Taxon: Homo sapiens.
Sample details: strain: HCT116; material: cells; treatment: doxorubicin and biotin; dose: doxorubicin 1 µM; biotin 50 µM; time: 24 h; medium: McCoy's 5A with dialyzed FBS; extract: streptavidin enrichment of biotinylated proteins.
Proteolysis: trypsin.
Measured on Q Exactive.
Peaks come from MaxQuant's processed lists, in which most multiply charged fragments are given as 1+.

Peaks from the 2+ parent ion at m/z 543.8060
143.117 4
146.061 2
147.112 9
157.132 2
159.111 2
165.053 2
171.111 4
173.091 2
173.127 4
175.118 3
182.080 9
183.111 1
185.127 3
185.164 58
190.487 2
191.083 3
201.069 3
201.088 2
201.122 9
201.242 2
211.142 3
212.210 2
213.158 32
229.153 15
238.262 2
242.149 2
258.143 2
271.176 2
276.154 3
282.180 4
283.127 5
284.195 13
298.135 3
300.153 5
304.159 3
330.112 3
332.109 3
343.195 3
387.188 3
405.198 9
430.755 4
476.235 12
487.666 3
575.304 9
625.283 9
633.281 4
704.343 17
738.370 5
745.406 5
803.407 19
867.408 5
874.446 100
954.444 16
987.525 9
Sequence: VLAVEVAEEK
Confidence: 99%
Could also be: none found
Mods: none; Explained intensity: 69%; Bond coverage: 9 of 9; Species: Homo sapiens; Neutral mass: 1085.597 Da; Cleavage: one end was not made by the enzyme; Stretches of unproven order: none
Fragment matches:
143.117 4 "AV-CO internal"
146.061 2 "n/a"
147.112 9 "y(1)"
157.132 2 "LA-CO internal"
159.111 2 "n/a"
165.053 2 "n/a"
171.111 4 "AV internal"
173.091 2 "AE-CO internal"
173.127 4 "n/a"
175.118 3 "n/a"
182.080 9 "n/a"
183.111 1 "n/a"
185.127 3 "LA internal"
185.164 58 "a(2)"
190.487 2 "n/a"
191.083 3 "n/a"
201.069 3 "n/a"
201.088 2 "AE internal"
201.122 9 "n/a"
201.242 2 "n/a"
211.142 3 "n/a"
212.210 2 "n/a"
213.158 32 "b(2)"
229.153 15 "n/a"
238.262 2 "n/a"
242.149 2 "n/a"
258.143 2 "y(2)-H2O"
271.176 2 "n/a"
276.154 3 "y(2)"
282.180 4 "n/a"
283.127 5 "n/a"
284.195 13 "b(3)"
298.135 3 "n/a"
300.153 5 "AVE internal"
304.159 3 "n/a"
330.112 3 "n/a"
332.109 3 "n/a"
343.195 3 "n/a"
387.188 3 "y(3)-H2O"
405.198 9 "y(3)"
430.755 4 "n/a"
476.235 12 "y(4)"
487.666 3 "n/a"
575.304 9 "y(5)"
625.283 9 "n/a"
633.281 4 "n/a"
704.343 17 "y(6)"
738.370 5 "n/a"
745.406 5 "n/a"
803.407 19 "y(7)"
867.408 5 "n/a"
874.446 100 "y(8)"
954.444 16 "n/a"
987.525 9 "y(9)"